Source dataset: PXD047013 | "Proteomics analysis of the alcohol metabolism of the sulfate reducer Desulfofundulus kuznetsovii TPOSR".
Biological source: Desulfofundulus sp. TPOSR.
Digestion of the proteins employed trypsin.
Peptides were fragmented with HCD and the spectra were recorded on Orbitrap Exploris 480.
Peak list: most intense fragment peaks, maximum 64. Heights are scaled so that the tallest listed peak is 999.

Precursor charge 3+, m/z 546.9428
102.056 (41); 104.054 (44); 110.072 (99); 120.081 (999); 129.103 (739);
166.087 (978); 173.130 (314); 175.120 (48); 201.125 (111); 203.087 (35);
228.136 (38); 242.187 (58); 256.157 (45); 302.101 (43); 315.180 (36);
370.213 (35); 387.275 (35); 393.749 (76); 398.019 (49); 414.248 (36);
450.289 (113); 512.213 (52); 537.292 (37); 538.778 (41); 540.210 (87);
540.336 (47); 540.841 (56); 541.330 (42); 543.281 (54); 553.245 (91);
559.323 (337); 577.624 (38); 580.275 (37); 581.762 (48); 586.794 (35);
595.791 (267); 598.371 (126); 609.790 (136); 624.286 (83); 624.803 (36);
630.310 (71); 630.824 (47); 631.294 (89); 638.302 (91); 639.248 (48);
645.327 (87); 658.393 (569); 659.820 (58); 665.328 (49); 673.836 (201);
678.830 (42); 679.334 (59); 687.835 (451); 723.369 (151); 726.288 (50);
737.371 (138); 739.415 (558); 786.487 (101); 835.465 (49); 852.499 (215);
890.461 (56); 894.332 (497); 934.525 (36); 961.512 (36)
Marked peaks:
166.087: y1 +F
302.101: b3 +DGE
540.210: b5 +TH
726.288: b6 +W
553.245: b10 2+
609.790: b11 2+ +I
687.835: b13 2+ +VG
737.371: b14 2+ +V
678.830: b13-H2O 2+
512.213: a5
228.136: GGI internal
102.056: Imm-E
110.072: Imm-H
120.081: Imm-F
679.334: b13-H2O 2+ isotope
Interpretation: DGETHWKHGGIVGVF
Reliability: 99%
Modified residues: none | Formula: C75H107N21O21 | Monoisotopic mass: 1637.7950 Da | Precursor error: +7.0 ppm | Bonds covered: 7 of 14 | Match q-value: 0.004 | Measured neutral mass: 1637.807 Da | Peptide ends: one end was not made by the enzyme | Order not shown by the fragments: D1-E3, T4-H5, K7-G10, V12-G13